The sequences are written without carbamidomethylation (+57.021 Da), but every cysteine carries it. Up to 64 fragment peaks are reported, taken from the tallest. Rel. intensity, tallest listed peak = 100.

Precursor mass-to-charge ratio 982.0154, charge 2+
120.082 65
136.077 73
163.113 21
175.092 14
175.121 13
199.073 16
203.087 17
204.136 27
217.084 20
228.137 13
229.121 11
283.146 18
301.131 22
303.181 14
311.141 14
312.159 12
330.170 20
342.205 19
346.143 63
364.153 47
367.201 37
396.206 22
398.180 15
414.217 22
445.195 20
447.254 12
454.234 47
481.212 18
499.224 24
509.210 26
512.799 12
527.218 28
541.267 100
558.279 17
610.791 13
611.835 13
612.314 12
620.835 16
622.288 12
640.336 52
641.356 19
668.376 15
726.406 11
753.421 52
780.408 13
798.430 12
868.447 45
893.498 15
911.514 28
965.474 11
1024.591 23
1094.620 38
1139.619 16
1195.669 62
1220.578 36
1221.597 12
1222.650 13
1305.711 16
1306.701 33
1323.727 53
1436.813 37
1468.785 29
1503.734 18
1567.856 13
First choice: ESFYIQTLLDIVSSYGK
Certainty: high
Formula: C91H139N19O29
Monoisotopic mass: 1961.9986 Da
Share of listed intensity explained: 63%
Bonds covered: 13 of 16
Protein match: Beta-hexosaminidase subunit alpha (HEXA, P06865)
Taxon: Homo sapiens
Neutral mass: 1962.016 Da
Ions assigned: F immonium at 120.082, Y immonium at 136.077, b2-H2O at 199.073, y2 at 204.136, b2 at 217.084, int(LD) at 229.121, int(FY-CO) at 283.146, int(FY) at 311.141, int(LLD) at 342.205, b3-H2O at 346.143, b3 at 364.153, y3 at 367.201, y4 at 454.234, a4 at 499.224, b4-H2O at 509.210, b4 at 527.218, y5 at 541.267, b5-H2O at 622.288, y6 at 640.336, y7 at 753.421, y8 at 868.447, b8-NH3 at 965.474, y10 at 1094.620, y11 at 1195.669, y12-H2O at 1305.711, y12-NH3 at 1306.701, y12 at 1323.727, y13 at 1436.813

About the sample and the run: Derived from Homo sapiens. Peptide fragmentation: HCD.